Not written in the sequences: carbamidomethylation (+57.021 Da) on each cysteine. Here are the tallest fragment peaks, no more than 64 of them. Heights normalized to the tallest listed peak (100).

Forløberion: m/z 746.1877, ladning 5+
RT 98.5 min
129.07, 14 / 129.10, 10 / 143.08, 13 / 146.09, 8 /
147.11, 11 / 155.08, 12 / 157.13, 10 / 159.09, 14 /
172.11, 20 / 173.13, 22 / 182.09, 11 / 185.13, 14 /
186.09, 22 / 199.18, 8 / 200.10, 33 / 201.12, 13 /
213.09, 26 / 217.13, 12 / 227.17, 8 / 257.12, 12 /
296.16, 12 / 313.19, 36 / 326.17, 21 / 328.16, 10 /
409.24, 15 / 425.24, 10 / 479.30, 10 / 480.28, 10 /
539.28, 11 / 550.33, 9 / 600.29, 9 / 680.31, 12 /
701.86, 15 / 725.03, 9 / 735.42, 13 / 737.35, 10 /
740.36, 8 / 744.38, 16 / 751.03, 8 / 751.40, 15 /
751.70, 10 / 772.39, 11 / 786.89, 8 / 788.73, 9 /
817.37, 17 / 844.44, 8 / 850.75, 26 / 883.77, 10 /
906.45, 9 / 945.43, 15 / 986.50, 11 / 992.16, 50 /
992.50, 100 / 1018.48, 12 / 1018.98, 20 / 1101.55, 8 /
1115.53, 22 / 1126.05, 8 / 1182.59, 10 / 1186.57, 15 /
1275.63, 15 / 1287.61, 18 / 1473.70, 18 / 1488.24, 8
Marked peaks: 147.11 -> y1 | 680.31 -> y6 | 817.37 -> y7 | 945.43 -> y8 | 1115.53 -> y10 | 1186.57 -> y11 | 1287.61 -> y12 | 1473.70 -> y13 | 737.35 -> y13++ | 786.89 -> y14++ | 1126.05 -> y20++ | 751.03 -> y20+++ | 1182.59 -> y21++ | 788.73 -> y21+++ | 1275.63 -> y22++ | 850.75 -> y22+++ | 883.77 -> y23+++ | 992.16 -> y26+++ | 200.10 -> b2 | 313.19 -> b3 | 129.10 -> y1-H2O | 182.09 -> b2-H2O | 296.16 -> b3-NH3 | 409.24 -> b4-NH3 | 479.30 -> b5-H2O | 480.28 -> b5-NH3 | 550.33 -> b6-H2O | 735.42 -> b8-H2O | 172.11 -> a2 | 129.07 -> int. AG | 143.08 -> int. AA | 157.13 -> int. AI-CO | 185.13 -> int. AI | 186.09 -> int. GQ | 199.18 -> int. IL-CO | 213.09 -> int. PD | 227.17 -> int. IL | 257.12 -> int. AGQ | 326.17 -> int. PDL | 328.16 -> int. AAGQ | 425.24 -> int. PDLV | 159.09 -> imm(W) | 992.50 -> y26+++ M+1
Ranked matches: {"QAILAAGQPDLVWIAERNHAVWTAGIQHDETSTK": "90%"}
PTMs: none | Formula: C165H256N48O51 | Calculated mass: 3725.8914 Da | Precursor error: +2.9 ppm | Cleavages seen: 16 of 33 | Taxon: Trichoplusia ni | Neutral mass: 3725.902 Da | Stretches of unproven order: Q1-A2, L4-Q8, P9-L11, A15-A20, G25-I26, D29-T33

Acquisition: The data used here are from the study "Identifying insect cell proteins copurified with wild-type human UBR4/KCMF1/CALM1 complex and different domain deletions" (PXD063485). Origin (species): Trichoplusia ni. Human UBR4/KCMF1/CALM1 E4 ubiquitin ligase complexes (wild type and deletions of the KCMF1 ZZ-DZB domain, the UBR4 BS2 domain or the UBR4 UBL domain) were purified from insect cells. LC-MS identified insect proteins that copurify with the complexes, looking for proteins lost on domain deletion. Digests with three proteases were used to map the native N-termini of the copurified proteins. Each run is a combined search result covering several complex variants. Sample details: strain: High Five cells; material: purified recombinant human UBR4/KCMF1/CALM1 complex with copurified insect proteins; extract: HisTrap affinity and size-exclusion purification. Protein digestion was performed with trypsin. Acquisition: HCD on Orbitrap Exploris 480.